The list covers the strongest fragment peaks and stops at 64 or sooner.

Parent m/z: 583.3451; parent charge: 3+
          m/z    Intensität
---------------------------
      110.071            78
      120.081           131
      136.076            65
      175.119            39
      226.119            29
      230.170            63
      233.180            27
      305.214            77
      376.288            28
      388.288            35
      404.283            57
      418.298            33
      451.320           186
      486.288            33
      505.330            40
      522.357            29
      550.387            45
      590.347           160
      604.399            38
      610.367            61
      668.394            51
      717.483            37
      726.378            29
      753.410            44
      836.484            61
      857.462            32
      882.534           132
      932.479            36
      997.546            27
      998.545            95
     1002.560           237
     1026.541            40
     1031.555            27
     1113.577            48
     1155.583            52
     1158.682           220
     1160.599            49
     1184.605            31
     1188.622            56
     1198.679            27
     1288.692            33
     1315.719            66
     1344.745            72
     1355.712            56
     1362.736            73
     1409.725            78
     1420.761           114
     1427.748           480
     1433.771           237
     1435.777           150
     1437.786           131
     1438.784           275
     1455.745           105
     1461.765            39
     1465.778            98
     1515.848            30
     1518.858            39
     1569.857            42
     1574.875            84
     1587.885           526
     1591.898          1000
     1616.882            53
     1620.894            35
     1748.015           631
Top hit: none found
Measured neutral mass: 1747.013 Da

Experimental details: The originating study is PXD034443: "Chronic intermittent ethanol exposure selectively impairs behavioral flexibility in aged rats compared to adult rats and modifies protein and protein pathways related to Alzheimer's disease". The origin of the sample is Rattus norvegicus. Sample details: material: hippocampus; time: young adult (8 weeks old at start); tmt mix: ethanol gavage and water gavage rats; fraction: 12. The digestion used trypsin. What were the spectra measured on? Q Exactive HF.